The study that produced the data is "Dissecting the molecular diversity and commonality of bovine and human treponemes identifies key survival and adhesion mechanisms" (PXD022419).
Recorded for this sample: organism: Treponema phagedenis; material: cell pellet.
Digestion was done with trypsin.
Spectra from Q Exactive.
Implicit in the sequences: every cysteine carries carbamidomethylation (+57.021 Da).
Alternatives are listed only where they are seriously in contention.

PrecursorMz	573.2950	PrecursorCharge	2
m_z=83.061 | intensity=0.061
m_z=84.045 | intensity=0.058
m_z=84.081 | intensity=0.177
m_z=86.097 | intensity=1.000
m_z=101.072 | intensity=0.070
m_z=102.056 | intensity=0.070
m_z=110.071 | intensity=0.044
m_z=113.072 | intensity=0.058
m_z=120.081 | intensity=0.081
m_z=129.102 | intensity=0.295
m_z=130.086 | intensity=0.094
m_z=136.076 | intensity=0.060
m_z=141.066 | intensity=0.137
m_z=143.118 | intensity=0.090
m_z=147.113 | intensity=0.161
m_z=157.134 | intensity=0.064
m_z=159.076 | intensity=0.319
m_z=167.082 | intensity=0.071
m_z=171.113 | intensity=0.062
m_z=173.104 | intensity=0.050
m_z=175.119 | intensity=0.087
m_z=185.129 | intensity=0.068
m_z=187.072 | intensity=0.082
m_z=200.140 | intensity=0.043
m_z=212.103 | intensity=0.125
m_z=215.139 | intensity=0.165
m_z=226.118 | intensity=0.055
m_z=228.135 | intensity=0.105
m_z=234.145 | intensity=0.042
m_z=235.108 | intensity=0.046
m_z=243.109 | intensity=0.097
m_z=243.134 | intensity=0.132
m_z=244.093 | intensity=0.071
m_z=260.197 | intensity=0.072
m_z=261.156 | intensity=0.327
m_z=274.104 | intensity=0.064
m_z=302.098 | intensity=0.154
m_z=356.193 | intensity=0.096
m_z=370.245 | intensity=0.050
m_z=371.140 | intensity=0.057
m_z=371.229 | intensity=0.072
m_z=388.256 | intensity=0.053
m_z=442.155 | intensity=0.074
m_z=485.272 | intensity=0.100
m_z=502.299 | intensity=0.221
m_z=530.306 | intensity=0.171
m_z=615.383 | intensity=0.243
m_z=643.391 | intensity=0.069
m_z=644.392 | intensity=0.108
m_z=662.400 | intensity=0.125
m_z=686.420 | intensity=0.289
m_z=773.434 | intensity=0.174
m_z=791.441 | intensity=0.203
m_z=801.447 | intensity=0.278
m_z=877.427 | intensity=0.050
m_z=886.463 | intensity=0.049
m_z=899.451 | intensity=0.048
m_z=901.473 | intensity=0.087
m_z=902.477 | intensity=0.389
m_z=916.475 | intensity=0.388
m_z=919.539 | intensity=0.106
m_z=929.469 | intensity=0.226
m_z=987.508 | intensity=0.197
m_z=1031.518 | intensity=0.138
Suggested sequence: ASADDALNQIK
P(correct): 99%
Alternatives: none
Modifications: none | Molecular formula: C47H80N14O19 | Monoisotopic mass: 1144.5724 Da | Intensity explained: 60% | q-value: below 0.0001 | Observed mass: 1144.575 Da | Stretches of unproven order: A1-S2
Ion assignments:
m_z=83.061 | intensity=0.061 | id=unknown
m_z=84.045 | intensity=0.058 | id=imm(Q-17)
m_z=84.081 | intensity=0.177 | id=imm(K-17)
m_z=86.097 | intensity=1.000 | id=imm(L/I)
m_z=101.072 | intensity=0.070 | id=imm(Q)
m_z=102.056 | intensity=0.070 | id=unknown
m_z=110.071 | intensity=0.044 | id=unknown
m_z=113.072 | intensity=0.058 | id=unknown
m_z=120.081 | intensity=0.081 | id=unknown
m_z=129.102 | intensity=0.295 | id=y1-18
m_z=130.086 | intensity=0.094 | id=y1-17
m_z=136.076 | intensity=0.060 | id=unknown
m_z=141.066 | intensity=0.137 | id=b2-18
m_z=143.118 | intensity=0.090 | id=unknown
m_z=147.113 | intensity=0.161 | id=y1
m_z=157.134 | intensity=0.064 | id=internal AL-28
m_z=159.076 | intensity=0.319 | id=b2
m_z=167.082 | intensity=0.071 | id=unknown
m_z=171.113 | intensity=0.062 | id=unknown
m_z=173.104 | intensity=0.050 | id=unknown
m_z=175.119 | intensity=0.087 | id=unknown
m_z=185.129 | intensity=0.068 | id=internal AL
m_z=187.072 | intensity=0.082 | id=internal AD
m_z=200.140 | intensity=0.043 | id=internal LN-28
m_z=212.103 | intensity=0.125 | id=b3-18
m_z=215.139 | intensity=0.165 | id=unknown
m_z=226.118 | intensity=0.055 | id=unknown
m_z=228.135 | intensity=0.105 | id=internal LN
m_z=234.145 | intensity=0.042 | id=unknown
m_z=235.108 | intensity=0.046 | id=unknown
m_z=243.109 | intensity=0.097 | id=internal NQ
m_z=243.134 | intensity=0.132 | id=unknown
m_z=244.093 | intensity=0.071 | id=unknown
m_z=260.197 | intensity=0.072 | id=y2
m_z=261.156 | intensity=0.327 | id=unknown
m_z=274.104 | intensity=0.064 | id=internal SAD
m_z=302.098 | intensity=0.154 | id=internal ADD
m_z=356.193 | intensity=0.096 | id=internal LNQ
m_z=370.245 | intensity=0.050 | id=y3-18
m_z=371.140 | intensity=0.057 | id=unknown
m_z=371.229 | intensity=0.072 | id=y3-17
m_z=388.256 | intensity=0.053 | id=y3
m_z=442.155 | intensity=0.074 | id=b5-18
m_z=485.272 | intensity=0.100 | id=y4-17
m_z=502.299 | intensity=0.221 | id=y4
m_z=530.306 | intensity=0.171 | id=unknown
m_z=615.383 | intensity=0.243 | id=y5
m_z=643.391 | intensity=0.069 | id=unknown
m_z=644.392 | intensity=0.108 | id=unknown
m_z=662.400 | intensity=0.125 | id=unknown
m_z=686.420 | intensity=0.289 | id=y6
m_z=773.434 | intensity=0.174 | id=unknown
m_z=791.441 | intensity=0.203 | id=unknown
m_z=801.447 | intensity=0.278 | id=y7
m_z=877.427 | intensity=0.050 | id=unknown
m_z=886.463 | intensity=0.049 | id=unknown
m_z=899.451 | intensity=0.048 | id=y8-17
m_z=901.473 | intensity=0.087 | id=unknown
m_z=902.477 | intensity=0.389 | id=unknown
m_z=916.475 | intensity=0.388 | id=y8
m_z=919.539 | intensity=0.106 | id=unknown
m_z=929.469 | intensity=0.226 | id=unknown
m_z=987.508 | intensity=0.197 | id=y9
m_z=1031.518 | intensity=0.138 | id=unknown